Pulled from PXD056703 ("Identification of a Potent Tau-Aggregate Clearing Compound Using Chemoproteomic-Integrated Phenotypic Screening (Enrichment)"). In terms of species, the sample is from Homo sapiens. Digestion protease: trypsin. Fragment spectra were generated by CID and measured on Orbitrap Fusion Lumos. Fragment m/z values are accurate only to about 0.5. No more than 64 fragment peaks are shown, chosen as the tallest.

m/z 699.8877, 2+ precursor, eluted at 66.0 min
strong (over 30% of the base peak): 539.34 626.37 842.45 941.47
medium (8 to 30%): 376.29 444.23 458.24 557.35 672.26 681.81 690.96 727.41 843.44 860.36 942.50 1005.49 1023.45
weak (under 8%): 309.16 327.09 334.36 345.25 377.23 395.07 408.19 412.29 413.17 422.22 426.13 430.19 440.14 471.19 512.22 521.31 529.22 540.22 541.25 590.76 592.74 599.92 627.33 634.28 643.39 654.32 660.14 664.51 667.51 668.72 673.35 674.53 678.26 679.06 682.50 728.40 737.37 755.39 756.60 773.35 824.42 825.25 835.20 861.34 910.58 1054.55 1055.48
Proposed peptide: ISGSLVDTSYK[TMT6plex], near certain
Calculated mass: 1397.7605 Da | Precursor mass error: +0.2 ppm | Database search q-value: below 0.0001 | Source protein: Nucleoporin NDC1 (NDC1, Q9BTX1) | Location: 618-628 | Protein's organism: Homo sapiens | Measured neutral mass: 1397.761 Da | Residues the ladder does not order: I1-S4
Peak annotations:
- b4-H2O, 327.09
- b4, 345.25
- y1, 376.29
- y1 M+1, 377.23
- b5-H2O, 440.14
- b5, 458.24
- y2-H2O, 521.31
- y2, 539.34
- y2 M+1, 540.22
- b6, 557.35
- y3, 626.37
- y3 M+1, 627.33
- b7-H2O, 654.32
- b7, 672.26
- b7 M+1, 673.35
- prec-H2O++, 690.96
- y4, 727.41
- y4 M+1, 728.40
- b8-H2O, 755.39
- b8, 773.35
- y5-H2O, 824.42
- y5-H2O M+1, 825.25
- y5, 842.45
- y5 M+1, 843.44
- b9, 860.36
- b9 M+1, 861.34
- y6, 941.47
- y6 M+1, 942.50
- b10-H2O, 1005.49
- b10, 1023.45
- y7, 1054.55
- y7 M+1, 1055.48